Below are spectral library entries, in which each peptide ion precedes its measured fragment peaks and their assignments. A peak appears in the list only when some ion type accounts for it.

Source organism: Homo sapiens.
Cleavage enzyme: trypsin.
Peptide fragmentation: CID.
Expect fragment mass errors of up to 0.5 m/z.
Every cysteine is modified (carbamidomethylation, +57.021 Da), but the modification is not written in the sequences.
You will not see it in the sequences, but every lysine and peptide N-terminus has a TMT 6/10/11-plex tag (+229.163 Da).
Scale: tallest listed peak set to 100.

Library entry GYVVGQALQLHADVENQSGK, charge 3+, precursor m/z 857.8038
376.14,36 (y1)
433.26,28 (y2)
520.20,63 (y3)
549.24,38 (b3)
623.06,30 (y15+++)
630.07,100 (b10++)
648.22,79 (y4 or b4)
657.62,74 (y10++)
698.65,97 (b11++)
705.30,31 (b5)
734.36,67 (b12++)
762.32,64 (y5)
791.31,80 (b13++)
891.31,56 (y6)
904.35,35 (b7)
905.99,65 (b15++)
962.82,56 (y16++ or b16++)
990.42,47 (y7)
1026.63,96 (b17++)
1105.31,48 (y8)
1145.54,44 (b9)
1146.41,36 (b9 isotope)
1176.47,55 (y9)
1258.70,55 (b10)
1313.53,41 (y10)
1314.52,28 (y10 isotope)
Estimated probability: 0.99

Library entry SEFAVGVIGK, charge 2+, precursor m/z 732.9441
376.18,24 (y1)
433.26,19 (y2)
446.17,12 (b2)
546.30,19 (y3)
593.20,7 (b3)
645.18,8 (y4)
664.12,27 (b4)
702.27,45 (y5)
703.36,12 (y5 isotope)
724.01,100 (precursor-H2O++)
763.14,21 (b5)
801.62,18 (y6)
820.22,9 (b6)
872.34,9 (y7)
919.32,16 (b7)
1019.56,11 (y8)
1032.39,9 (b8)
Estimated probability: 0.99